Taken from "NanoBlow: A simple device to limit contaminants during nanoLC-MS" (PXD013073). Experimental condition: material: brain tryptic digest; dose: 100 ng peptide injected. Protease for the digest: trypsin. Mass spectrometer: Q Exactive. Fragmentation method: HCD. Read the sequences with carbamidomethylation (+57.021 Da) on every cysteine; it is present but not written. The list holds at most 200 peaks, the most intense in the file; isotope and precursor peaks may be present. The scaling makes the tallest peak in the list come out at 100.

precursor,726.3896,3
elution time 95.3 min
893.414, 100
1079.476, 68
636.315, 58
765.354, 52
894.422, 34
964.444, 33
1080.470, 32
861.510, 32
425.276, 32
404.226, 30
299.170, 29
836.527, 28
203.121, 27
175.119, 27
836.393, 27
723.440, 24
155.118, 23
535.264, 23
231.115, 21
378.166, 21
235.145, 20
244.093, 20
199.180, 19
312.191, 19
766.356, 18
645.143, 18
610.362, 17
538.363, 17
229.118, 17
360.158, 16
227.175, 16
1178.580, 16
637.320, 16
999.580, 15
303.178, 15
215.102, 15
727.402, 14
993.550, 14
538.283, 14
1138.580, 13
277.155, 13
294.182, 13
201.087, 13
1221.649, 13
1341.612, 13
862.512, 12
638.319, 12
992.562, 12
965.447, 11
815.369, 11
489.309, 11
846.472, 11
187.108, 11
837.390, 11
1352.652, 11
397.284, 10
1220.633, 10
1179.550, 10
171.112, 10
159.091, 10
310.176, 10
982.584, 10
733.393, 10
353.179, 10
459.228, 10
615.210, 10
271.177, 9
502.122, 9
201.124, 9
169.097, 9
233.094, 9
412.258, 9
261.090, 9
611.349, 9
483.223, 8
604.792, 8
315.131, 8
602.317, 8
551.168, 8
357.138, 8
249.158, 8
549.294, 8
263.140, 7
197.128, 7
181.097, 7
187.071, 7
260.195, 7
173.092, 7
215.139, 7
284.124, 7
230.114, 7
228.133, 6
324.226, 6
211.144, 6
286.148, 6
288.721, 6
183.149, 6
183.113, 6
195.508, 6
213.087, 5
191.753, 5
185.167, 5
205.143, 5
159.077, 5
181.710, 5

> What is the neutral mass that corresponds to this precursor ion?
Taking the proton mass 1.00728 off the m/z and then multiplying by 3 gives 2176.147 Da.

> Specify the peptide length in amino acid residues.
20 residues.

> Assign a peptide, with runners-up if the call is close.
IGQPTLLLYVDAGAETMTQR
Match confidence: good, 90%
Could also be: n/a

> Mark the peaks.
  159.077 int(DA-CO)
  171.112 b2
  173.092 int(AE-CO)
  175.119 y1
  187.071 int(DA)
  187.108 int(VD-CO)
  197.128 int(TL-H2O)
  199.180 int(LL-CO)
  201.087 int(AE)
  215.102 int(VD)
  215.139 int(TL)
  227.175 int(LL)
  230.114 int(TQ)
  233.094 int(TM)
  235.145 int(YV-CO)
  244.093 int(DAG)
  249.158 int(LY-CO)
  263.140 int(YV)
  271.177 a3
  277.155 int(LY)
  286.148 y2-NH3
  294.182 int(PTL-H2O)
  299.170 b3
  303.178 y2
  312.191 int(PTL)
  315.131 int(DAGA)
  378.166 int(YVD)
  404.226 y3
  425.276 int(PTLL)
  489.309 int(LLYV)
  535.264 y4
  538.363 int(PTLLL)
  610.362 b6
  636.315 y5
  637.320 y5 iso1
  638.319 y5 iso2
  723.440 b7
  765.354 y6
  766.356 y6 iso1
  836.393 y7
  836.527 b8
  837.390 y7 iso1
  893.414 y8
  894.422 y8 iso1
  964.444 y9
  965.447 y9 iso1
  999.580 b9
  1079.476 y10
  1080.470 y10 iso1
  1341.612 y12

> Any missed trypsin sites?
None.

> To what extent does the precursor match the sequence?
Expected m/z 726.3805; deviation +12.5 ppm.

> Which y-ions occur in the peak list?
y1, y2, y3, y4, y5, y6, y7, y8, y9, y10 and y12.